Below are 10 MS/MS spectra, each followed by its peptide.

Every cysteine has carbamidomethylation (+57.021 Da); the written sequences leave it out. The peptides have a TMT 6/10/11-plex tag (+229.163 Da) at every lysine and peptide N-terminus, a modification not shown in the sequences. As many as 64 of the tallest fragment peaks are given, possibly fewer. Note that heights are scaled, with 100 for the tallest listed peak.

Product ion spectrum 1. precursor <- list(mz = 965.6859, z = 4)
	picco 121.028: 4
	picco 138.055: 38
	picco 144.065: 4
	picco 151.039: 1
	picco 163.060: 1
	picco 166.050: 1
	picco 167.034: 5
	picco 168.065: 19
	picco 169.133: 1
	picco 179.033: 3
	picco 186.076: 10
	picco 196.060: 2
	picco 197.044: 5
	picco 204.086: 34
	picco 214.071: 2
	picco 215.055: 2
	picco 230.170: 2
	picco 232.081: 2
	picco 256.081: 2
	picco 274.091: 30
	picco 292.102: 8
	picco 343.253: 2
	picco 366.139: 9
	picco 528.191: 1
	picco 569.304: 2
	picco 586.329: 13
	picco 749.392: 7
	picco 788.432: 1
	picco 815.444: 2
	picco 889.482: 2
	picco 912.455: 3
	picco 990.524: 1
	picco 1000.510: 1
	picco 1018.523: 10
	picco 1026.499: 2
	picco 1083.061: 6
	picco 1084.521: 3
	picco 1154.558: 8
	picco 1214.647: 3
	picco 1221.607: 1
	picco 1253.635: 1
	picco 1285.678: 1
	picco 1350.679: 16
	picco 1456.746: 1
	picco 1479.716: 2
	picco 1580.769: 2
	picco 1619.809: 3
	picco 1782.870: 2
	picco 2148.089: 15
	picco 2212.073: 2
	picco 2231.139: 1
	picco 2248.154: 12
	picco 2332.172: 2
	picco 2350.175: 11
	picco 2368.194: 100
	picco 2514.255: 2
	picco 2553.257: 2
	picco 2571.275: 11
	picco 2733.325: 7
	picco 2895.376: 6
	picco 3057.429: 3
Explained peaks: 586.33 is y5; 749.39 is y6; 912.46 is y7; 1026.50 is y8; 1154.56 is y10; 1253.64 is y11; 1350.68 is y12; 1479.72 is y13; 1580.77 is y14; 343.25 is b1; 815.44 is b5; 569.30 is y5-NH3; 138.06 is oxonium HexNAc fragment; 144.07 is oxonium HexNAc fragment; 168.07 is oxonium HexNAc-2H2O; 186.08 is oxonium HexNAc-H2O; 204.09 is oxonium HexNAc; 274.09 is oxonium NeuAc-H2O; 292.10 is oxonium NeuAc; 366.14 is oxonium HexHexNAc; 528.19 is oxonium Hex2HexNAc; 1083.06 is Y0++; 2368.19 is Y1; 2514.26 is Y1+Fuc; 2571.28 is Y2; 2733.33 is Y3; 2895.38 is Y4; 3057.43 is Y5; 230.17 is tag ion
Interpretation: LN(HexNAc3Hex4Fuc1NeuAc1)QTEPVAGNYYPVNTR (confidence 0.90)
Formula: C158[13C]4H256N29[15N]O77; Monoisotopic mass: 3858.7143 Da; Backbone bonds with an ion: 10 of 16; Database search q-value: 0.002; From protein: Lysosomal alpha-mannosidase (MAN2B1, O00754); Protein's organism: Homo sapiens

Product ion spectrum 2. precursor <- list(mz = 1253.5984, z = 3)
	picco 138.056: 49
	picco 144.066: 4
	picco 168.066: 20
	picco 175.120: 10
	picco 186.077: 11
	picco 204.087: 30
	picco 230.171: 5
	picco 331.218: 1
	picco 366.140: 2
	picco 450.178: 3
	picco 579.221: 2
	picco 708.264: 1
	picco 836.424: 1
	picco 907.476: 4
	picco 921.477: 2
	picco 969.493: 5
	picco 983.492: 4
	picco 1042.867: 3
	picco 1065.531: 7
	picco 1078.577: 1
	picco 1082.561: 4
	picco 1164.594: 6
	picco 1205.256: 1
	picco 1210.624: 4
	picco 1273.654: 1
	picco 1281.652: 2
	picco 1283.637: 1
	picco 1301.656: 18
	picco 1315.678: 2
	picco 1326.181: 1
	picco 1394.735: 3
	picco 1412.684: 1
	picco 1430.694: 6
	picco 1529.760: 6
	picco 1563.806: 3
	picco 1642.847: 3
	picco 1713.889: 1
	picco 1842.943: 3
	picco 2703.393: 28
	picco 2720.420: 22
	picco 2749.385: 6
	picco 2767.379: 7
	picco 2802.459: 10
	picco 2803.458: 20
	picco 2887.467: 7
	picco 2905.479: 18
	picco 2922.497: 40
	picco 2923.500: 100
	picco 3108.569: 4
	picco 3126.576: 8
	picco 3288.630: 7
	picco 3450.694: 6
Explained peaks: 175.12 is y1; 450.18 is y3; 579.22 is y4; 708.26 is y5; 1065.53 is y6; 1164.59 is y7; 1301.66 is y8; 1430.69 is y9; 1529.76 is y10; 1642.85 is y11; 1713.89 is y12; 921.48 is y13++; 331.22 is b1; 1078.58 is b8; 1273.65 is b18++; 1283.64 is y8-H2O; 1412.68 is y9-H2O; 138.06 is oxonium HexNAc fragment; 144.07 is oxonium HexNAc fragment; 168.07 is oxonium HexNAc-2H2O; 186.08 is oxonium HexNAc-H2O; 204.09 is oxonium HexNAc; 366.14 is oxonium HexHexNAc; 907.48 is Y0+++; 1042.87 is Y2+++; 1563.81 is Y2++; 2720.42 is Y0; 2923.50 is Y1; 3126.58 is Y2; 3288.63 is Y3; 3450.69 is Y4; 230.17 is tag ion
Interpretation: TNSTFVQALVEHVKEECDR with an N-glycan of about 1038 Da, composition not settled (confidence 0.90)

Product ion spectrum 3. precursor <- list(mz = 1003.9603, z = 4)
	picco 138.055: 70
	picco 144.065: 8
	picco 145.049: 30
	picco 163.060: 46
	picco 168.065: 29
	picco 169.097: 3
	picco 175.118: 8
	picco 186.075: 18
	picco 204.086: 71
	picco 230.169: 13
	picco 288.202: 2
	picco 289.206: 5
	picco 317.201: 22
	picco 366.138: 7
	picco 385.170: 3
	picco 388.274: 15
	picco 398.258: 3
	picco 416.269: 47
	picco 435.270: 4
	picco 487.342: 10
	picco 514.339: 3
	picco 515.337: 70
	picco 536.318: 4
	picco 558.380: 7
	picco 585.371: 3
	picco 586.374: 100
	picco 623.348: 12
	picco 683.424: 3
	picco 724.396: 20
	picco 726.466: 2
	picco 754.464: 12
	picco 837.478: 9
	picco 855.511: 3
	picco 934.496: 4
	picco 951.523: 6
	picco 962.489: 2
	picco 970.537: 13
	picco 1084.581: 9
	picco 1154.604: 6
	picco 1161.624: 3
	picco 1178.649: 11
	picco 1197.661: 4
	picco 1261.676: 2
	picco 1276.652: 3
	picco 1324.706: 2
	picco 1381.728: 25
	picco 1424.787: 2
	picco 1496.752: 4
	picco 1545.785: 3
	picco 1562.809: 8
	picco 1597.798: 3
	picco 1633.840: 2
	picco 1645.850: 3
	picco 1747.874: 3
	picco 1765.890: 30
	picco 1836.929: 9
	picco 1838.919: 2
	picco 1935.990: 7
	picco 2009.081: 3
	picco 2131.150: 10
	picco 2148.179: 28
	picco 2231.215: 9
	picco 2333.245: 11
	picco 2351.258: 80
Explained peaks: 175.12 is y1; 288.20 is y2; 435.27 is y3; 536.32 is y4; 623.35 is y5; 724.40 is y6; 837.48 is y7; 951.52 is y8; 1178.65 is y11; 1562.81 is y15; 1633.84 is y16; 317.20 is b1; 416.27 is b2; 515.34 is b3; 586.37 is b4; 683.42 is b5; 754.46 is b6; 855.51 is b7; 970.54 is b8; 1084.58 is b10; 1197.66 is b11; 1424.79 is b13; 934.50 is y8-NH3; 1161.62 is y11-NH3; 1276.65 is y12-NH3; 1545.79 is y15-NH3; 398.26 is b2-H2O; 289.21 is a1; 388.27 is a2; 487.34 is a3; 558.38 is a4; 726.47 is a6; 138.06 is oxonium HexNAc fragment; 144.07 is oxonium HexNAc fragment; 168.07 is oxonium HexNAc-2H2O; 186.08 is oxonium HexNAc-H2O; 204.09 is oxonium HexNAc; 366.14 is oxonium HexHexNAc; 2148.18 is Y0; 2351.26 is Y1; 169.10 is int. AP; 385.17 is int. PATD; 230.17 is tag ion
Interpretation: SVVAPATDGGLN(HexNAc2Hex9)LTSTFLR (confidence 0.90)
Formula: C162[13C]4H275N26[15N]O85; Monoisotopic mass: 4011.8131 Da; Backbone bonds with an ion: 17 of 18; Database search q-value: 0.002; From protein: Prostaglandin-H2 D-isomerase (PTGDS, P41222); Protein's organism: Homo sapiens

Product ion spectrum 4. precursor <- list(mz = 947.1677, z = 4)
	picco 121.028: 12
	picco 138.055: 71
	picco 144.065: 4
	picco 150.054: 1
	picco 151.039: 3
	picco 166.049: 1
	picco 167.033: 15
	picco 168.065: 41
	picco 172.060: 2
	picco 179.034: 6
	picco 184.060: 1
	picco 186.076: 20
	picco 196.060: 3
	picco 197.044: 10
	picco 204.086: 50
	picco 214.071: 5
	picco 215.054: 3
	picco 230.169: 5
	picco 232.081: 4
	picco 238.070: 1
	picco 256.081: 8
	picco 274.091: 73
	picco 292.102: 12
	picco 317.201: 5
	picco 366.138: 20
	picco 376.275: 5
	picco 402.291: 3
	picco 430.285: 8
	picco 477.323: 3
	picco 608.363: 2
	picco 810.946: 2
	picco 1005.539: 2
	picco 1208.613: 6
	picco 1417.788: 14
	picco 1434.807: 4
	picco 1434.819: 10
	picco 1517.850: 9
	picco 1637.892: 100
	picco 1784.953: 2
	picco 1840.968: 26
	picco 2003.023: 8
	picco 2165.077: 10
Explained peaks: 376.28 is y1; 477.32 is y2; 608.36 is y3; 1005.54 is y6; 317.20 is b1; 430.29 is b2; 402.29 is a2; 138.06 is oxonium HexNAc fragment; 144.07 is oxonium HexNAc fragment; 168.07 is oxonium HexNAc-2H2O; 186.08 is oxonium HexNAc-H2O; 204.09 is oxonium HexNAc; 274.09 is oxonium NeuAc-H2O; 292.10 is oxonium NeuAc; 366.14 is oxonium HexHexNAc; 1434.82 is Y0; 1637.89 is Y1; 1840.97 is Y2; 2003.02 is Y3; 2165.08 is Y4; 230.17 is tag ion
Interpretation: SLPWNMTK, glycosylated (about 2351 Da of glycan, composition uncertain) (confidence 0.90)

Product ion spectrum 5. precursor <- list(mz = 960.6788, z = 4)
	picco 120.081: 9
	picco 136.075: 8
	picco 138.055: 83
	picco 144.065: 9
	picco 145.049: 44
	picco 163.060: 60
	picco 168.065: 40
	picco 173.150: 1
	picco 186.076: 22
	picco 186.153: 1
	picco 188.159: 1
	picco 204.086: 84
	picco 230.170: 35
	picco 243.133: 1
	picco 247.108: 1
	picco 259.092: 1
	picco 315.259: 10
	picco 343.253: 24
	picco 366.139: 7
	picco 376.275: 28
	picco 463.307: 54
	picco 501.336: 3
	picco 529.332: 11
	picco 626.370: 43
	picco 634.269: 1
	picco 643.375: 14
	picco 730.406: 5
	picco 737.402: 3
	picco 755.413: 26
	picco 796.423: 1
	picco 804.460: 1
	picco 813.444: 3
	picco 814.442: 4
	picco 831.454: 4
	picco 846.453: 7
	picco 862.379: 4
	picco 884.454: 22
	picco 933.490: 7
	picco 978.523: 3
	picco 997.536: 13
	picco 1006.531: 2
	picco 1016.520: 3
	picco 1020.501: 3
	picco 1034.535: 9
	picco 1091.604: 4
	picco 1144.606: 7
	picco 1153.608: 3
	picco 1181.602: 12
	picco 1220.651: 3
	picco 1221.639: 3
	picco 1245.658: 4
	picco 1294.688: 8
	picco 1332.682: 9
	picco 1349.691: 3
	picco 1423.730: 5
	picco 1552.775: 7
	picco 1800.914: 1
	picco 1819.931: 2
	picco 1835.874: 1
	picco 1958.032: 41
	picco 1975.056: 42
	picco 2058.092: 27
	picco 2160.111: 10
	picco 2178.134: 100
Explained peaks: 376.28 is y1; 463.31 is y2; 626.37 is y3; 755.41 is y4; 884.45 is y5; 997.54 is y6; 1144.61 is y7; 1245.66 is y8; 1332.68 is y9; 343.25 is b1; 529.33 is b2; 643.38 is b3; 730.41 is b4; 831.45 is b5; 978.52 is b6; 1091.60 is b7; 1220.65 is b8; 1349.69 is b9; 737.40 is y4-H2O; 813.44 is b5-H2O; 315.26 is a1; 501.34 is a2; 138.06 is oxonium HexNAc fragment; 144.07 is oxonium HexNAc fragment; 168.07 is oxonium HexNAc-2H2O; 186.08 is oxonium HexNAc-H2O; 204.09 is oxonium HexNAc; 366.14 is oxonium HexHexNAc; 1975.06 is Y0; 2178.13 is Y1; 243.13 is int. LE; 259.09 is int. EE; 120.08 is imm F; 136.08 is imm Y; 230.17 is tag ion
Interpretation: LWN(HexNAc2Hex9)STFLEEYSK (confidence 0.90)
Formula: C157[13C]8H257N19[15N]2O81; Monoisotopic mass: 3838.6846 Da; Backbone bonds with an ion: 11 of 11; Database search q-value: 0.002; From protein: Integrin alpha-6 (ITGA6, P23229); Protein's organism: Homo sapiens

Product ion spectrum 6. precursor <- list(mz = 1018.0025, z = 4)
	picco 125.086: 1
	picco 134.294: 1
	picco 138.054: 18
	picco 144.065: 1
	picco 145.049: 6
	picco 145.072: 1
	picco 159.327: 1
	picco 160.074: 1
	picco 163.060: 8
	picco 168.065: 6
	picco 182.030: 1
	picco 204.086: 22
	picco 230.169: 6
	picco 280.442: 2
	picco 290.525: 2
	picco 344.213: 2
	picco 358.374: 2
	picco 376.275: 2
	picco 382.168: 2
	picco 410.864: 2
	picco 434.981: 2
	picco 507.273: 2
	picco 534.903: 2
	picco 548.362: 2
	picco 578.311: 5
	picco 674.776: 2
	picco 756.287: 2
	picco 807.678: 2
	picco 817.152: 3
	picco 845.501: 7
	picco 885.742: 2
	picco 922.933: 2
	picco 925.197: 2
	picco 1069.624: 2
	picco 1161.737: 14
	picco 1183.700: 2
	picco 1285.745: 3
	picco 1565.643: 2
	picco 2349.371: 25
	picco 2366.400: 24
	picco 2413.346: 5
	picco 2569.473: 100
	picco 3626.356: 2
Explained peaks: 376.28 is y1; 548.36 is y3; 344.21 is b1; 507.27 is b2; 578.31 is b3; 1161.74 is b6; 845.50 is b11++; 138.05 is oxonium HexNAc fragment; 144.07 is oxonium HexNAc fragment; 168.07 is oxonium HexNAc-2H2O; 204.09 is oxonium HexNAc; 1183.70 is Y0++; 2366.40 is Y0; 2569.47 is Y1; 230.17 is tag ion
Interpretation: NYAIIKPIGFN(HexNAc2Hex8)ETAK (confidence 0.90)
Formula: C166[13C]12H289N24[15N]3O78; Monoisotopic mass: 4067.9791 Da; Backbone bonds with an ion: 7 of 14; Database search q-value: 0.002; From protein: Integrin beta-8 (ITGB8, P26012); Protein's organism: Homo sapiens

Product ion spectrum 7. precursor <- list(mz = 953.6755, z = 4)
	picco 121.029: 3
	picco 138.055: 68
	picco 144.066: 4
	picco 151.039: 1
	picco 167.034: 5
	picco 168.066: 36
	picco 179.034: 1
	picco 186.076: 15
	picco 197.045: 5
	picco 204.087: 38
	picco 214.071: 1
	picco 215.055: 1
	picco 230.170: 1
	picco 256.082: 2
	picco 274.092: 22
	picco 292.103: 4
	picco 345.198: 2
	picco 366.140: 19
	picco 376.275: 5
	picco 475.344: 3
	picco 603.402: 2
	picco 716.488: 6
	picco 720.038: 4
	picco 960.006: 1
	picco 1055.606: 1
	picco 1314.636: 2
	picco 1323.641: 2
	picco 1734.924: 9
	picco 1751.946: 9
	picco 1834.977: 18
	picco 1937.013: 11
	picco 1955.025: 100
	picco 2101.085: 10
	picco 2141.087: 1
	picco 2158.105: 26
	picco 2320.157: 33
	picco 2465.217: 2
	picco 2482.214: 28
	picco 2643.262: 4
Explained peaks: 376.28 is y1; 475.34 is y2; 603.40 is y3; 716.49 is y4; 1055.61 is y7; 345.20 is b1; 138.06 is oxonium HexNAc fragment; 144.07 is oxonium HexNAc fragment; 168.07 is oxonium HexNAc-2H2O; 186.08 is oxonium HexNAc-H2O; 204.09 is oxonium HexNAc; 274.09 is oxonium NeuAc-H2O; 292.10 is oxonium NeuAc; 366.14 is oxonium HexHexNAc; 720.04 is Y2+++; 1751.95 is Y0; 1955.03 is Y1; 2101.09 is Y1+Fuc; 2158.11 is Y2; 2320.16 is Y3; 2482.21 is Y4; 230.17 is tag ion
Interpretation: DN(HexNAc4Hex5Fuc1NeuAc1)HTHSDIQVK (confidence 0.90)
Formula: C148[13C]8H253N25[15N]2O81; Monoisotopic mass: 3810.6717 Da; Backbone bonds with an ion: 6 of 10; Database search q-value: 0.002; From protein: 5'-3' exonuclease PLD3 (PLD3, Q8IV08); Protein's organism: Homo sapiens

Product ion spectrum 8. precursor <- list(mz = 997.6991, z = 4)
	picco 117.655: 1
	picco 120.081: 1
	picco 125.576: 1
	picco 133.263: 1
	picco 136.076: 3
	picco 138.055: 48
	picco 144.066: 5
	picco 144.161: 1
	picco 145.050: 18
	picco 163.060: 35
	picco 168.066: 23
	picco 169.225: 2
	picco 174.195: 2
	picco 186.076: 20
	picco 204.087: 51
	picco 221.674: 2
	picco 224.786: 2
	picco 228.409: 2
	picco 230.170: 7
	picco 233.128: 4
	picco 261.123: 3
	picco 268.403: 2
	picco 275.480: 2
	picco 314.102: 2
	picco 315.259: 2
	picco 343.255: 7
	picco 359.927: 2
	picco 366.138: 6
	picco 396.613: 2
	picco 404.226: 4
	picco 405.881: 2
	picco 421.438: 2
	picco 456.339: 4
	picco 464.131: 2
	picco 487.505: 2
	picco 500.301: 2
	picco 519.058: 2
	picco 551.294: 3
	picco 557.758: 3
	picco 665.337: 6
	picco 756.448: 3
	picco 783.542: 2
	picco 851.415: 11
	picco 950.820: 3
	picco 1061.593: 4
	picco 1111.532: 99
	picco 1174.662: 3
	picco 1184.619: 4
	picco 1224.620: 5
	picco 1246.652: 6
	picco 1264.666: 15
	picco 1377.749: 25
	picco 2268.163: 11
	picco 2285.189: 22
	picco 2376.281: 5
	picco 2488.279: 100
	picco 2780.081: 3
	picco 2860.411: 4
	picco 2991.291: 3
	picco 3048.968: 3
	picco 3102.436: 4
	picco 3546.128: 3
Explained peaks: 404.23 is y4; 551.29 is y5; 665.34 is y6; 851.42 is y7; 1111.53 is y9; 1224.62 is y10; 343.26 is b1; 456.34 is b2; 756.45 is b5; 1061.59 is b8; 1174.66 is b9; 315.26 is a1; 138.06 is oxonium HexNAc fragment; 144.07 is oxonium HexNAc fragment; 168.07 is oxonium HexNAc-2H2O; 186.08 is oxonium HexNAc-H2O; 204.09 is oxonium HexNAc; 366.14 is oxonium HexHexNAc; 2285.19 is Y0; 2488.28 is Y1; 233.13 is int. PY-CO; 261.12 is int. PY; 120.08 is imm F; 136.08 is imm Y; 230.17 is tag ion
Interpretation: LIGN(HexNAc2Hex8)ESFALPYWNFATGR (confidence 0.90)
Formula: C169[13C]4H264N27[15N]O78; Monoisotopic mass: 3986.7657 Da; Backbone bonds with an ion: 9 of 17; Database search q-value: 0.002; From protein: L-dopachrome tautomerase (DCT, P40126); Protein's organism: Homo sapiens

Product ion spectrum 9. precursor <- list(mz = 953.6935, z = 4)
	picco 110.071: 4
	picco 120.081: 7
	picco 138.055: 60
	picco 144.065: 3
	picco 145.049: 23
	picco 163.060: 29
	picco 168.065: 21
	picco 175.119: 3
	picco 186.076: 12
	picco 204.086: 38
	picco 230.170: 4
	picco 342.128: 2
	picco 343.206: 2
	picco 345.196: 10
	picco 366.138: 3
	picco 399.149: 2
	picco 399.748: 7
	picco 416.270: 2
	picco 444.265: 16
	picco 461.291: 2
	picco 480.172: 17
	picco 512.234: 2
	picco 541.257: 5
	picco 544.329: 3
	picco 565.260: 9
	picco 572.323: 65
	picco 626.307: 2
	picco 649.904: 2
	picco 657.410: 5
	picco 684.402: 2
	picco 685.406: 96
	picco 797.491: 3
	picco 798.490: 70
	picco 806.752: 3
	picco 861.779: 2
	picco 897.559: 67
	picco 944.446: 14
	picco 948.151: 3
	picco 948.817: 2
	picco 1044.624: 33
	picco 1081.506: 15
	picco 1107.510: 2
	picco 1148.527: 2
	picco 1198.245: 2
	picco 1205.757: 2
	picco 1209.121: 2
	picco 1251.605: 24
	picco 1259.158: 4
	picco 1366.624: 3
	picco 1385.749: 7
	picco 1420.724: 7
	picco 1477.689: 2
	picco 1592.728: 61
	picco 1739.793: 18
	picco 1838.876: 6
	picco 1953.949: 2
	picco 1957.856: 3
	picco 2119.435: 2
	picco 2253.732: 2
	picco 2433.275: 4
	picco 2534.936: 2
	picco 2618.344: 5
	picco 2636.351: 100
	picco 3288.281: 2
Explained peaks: 175.12 is y1; 345.20 is b1; 444.27 is b2; 572.32 is b3; 685.41 is b4; 798.49 is b5; 897.56 is b6; 1044.62 is b7; 1385.75 is b10; 416.27 is a2; 544.33 is a3; 657.41 is a4; 138.06 is oxonium HexNAc fragment; 144.07 is oxonium HexNAc fragment; 168.07 is oxonium HexNAc-2H2O; 186.08 is oxonium HexNAc-H2O; 204.09 is oxonium HexNAc; 366.14 is oxonium HexHexNAc; 2433.28 is Y0; 2636.35 is Y1; 342.13 is int. PED; 399.15 is int. PEDG; 512.23 is int. PEDGI; 110.07 is imm H; 120.08 is imm F; 230.17 is tag ion
Interpretation: DVQIIVFPEDGIHGFN(HexNAc2Hex6)FTR (confidence 0.90)
Formula: C162[13C]4H256N29[15N]O71; Monoisotopic mass: 3810.7448 Da; Backbone bonds with an ion: 9 of 18; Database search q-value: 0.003; From protein: Biotinidase (BTD, P43251); Protein's organism: Homo sapiens

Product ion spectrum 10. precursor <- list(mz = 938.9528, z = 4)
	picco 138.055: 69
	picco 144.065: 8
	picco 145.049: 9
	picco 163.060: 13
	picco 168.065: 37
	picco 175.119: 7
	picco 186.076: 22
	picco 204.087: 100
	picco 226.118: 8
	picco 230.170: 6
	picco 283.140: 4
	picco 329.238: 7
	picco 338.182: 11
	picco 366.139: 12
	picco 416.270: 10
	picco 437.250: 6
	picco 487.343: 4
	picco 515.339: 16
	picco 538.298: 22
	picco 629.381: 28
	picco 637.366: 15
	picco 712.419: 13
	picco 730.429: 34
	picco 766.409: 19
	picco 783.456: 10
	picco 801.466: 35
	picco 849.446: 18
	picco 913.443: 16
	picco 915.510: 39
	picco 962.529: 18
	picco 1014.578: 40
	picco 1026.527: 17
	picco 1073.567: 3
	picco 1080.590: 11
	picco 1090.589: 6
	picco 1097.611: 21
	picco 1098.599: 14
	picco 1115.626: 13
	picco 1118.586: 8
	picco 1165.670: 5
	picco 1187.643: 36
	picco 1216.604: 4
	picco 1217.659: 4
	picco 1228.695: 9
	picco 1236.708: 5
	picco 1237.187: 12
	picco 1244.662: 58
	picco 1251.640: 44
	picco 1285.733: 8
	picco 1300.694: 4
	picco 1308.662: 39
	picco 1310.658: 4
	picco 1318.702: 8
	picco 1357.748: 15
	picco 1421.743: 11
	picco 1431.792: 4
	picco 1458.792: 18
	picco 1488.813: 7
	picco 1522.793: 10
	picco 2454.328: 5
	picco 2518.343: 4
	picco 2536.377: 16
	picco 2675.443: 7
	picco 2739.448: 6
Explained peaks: 175.12 is y1; 338.18 is y2; 437.25 is y3; 538.30 is y4; 637.37 is y5; 766.41 is y6; 913.44 is y7; 1026.53 is y8; 1251.64 is y10; 1308.66 is y11; 1421.74 is y12; 1522.79 is y13; 329.24 is b1; 416.27 is b2; 515.34 is b3; 629.38 is b4; 730.43 is b5; 801.47 is b6; 915.51 is b7; 1014.58 is b8; 1115.63 is b9; 1285.73 is b11; 849.45 is y7-CH4SO; 962.53 is y8-CH4SO; 1090.59 is y9-CH4SO; 1187.64 is y10-CH4SO; 1244.66 is y11-CH4SO; 1357.75 is y12-CH4SO; 1458.79 is y13-CH4SO; 712.42 is b5-H2O; 783.46 is b6-H2O; 1097.61 is b9-H2O; 1098.60 is b9-NH3; 487.34 is a3; 138.06 is oxonium HexNAc fragment; 144.07 is oxonium HexNAc fragment; 168.07 is oxonium HexNAc-2H2O; 186.08 is oxonium HexNAc-H2O; 204.09 is oxonium HexNAc; 366.14 is oxonium HexHexNAc; 2536.38 is Y0; 2739.45 is Y1; 226.12 is int. PQ; 283.14 is int. GPQ; 230.17 is tag ion
Interpretation: VSVNTAN(HexNAc2Hex5)VTLGPQLM(ox)EVTVYR (confidence 0.90)
Formula: C154[13C]4H263N30[15N]O70S; Monoisotopic mass: 3751.7798 Da; Backbone bonds with an ion: 19 of 20; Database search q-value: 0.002; From protein: Transmembrane glycoprotein NMB (GPNMB, Q14956); Protein's organism: Homo sapiens

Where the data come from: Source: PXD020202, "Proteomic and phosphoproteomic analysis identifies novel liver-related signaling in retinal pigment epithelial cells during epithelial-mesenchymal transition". Organism: Homo sapiens. Proteins were digested with trypsin. Source instrument: Q Exactive. Note that fragments of known charge are reported as if singly charged.